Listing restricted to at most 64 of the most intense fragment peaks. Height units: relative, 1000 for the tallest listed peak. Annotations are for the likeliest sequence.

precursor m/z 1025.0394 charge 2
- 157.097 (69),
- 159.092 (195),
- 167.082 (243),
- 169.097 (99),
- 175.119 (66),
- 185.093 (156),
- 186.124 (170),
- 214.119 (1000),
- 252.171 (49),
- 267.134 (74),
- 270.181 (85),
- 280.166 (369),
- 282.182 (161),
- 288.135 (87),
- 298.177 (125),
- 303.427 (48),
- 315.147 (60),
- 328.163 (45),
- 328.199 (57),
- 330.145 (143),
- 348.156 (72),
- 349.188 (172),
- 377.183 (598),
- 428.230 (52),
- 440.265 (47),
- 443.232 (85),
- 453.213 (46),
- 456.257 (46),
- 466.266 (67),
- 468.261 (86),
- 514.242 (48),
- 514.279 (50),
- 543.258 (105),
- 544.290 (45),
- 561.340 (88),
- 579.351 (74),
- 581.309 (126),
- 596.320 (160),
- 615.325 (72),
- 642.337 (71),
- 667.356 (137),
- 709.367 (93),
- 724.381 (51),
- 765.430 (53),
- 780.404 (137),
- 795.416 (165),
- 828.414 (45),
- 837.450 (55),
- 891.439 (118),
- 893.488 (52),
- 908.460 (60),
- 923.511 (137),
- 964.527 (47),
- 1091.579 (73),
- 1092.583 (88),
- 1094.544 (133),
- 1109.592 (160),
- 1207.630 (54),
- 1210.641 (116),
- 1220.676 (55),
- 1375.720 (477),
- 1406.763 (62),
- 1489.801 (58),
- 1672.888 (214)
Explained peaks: y2 +TF at 267.134 | y3 +W at 453.213 | y4 +K at 581.309 | y6 +GA at 709.367 | y7 +A at 780.404 | y8 +Q at 908.460 | y9 +W at 1094.544 | y10 +L at 1207.630 | y12 +PA at 1375.720 | y15 +PSL at 1672.888 | b2 +(+43.01)-GI at 214.119 | b3 +Y at 377.183 | y8-NH3 at 891.439 | b5-H2O at 543.258 | a2 at 186.124 | a3 at 349.188 | internal PS-CO at 157.097 | internal PS-H2O at 167.082 | internal PA at 169.097 | internal PS at 185.093 | internal PSL-H2O at 280.166 | internal LPA at 282.182 | internal WT at 288.135 | internal PSL at 298.177 | internal WQ at 315.147 | internal QAGA at 328.163 | internal AGAK at 328.199 | internal YPS-H2O at 330.145 | internal YPS at 348.156 | internal LWQ at 428.230 | internal PSLPA at 466.266 | internal PALW at 468.261 | internal PSLPAL at 579.351 | internal PALWQ at 596.320 | internal PALWQA at 667.356 | immonium W at 159.092
Ranking:
* (+43.01)-GIYPSLPALWQAGAKWTF, 90%
Molecular formula: C100H141N23O24 | Calculated monoisotopic mass: 2048.0520 Da | Error: +6.0 ppm | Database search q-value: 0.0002 | Protein: Putative Iron(III) dicitrate transport protein FecA (NITINOP_1884, A0A0S4KUJ1) | Protein's organism: Candidatus Nitrospira | Residues the ladder does not order: G1-I2, P4-L6, P7-A8, G13-A14, T17-F18

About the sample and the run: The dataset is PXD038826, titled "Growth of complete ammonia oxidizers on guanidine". Taxonomy: Candidatus Nitrospira inopinata. For digestion, trypsin was used. MS instrument: Q Exactive HF | fragmentation: HCD.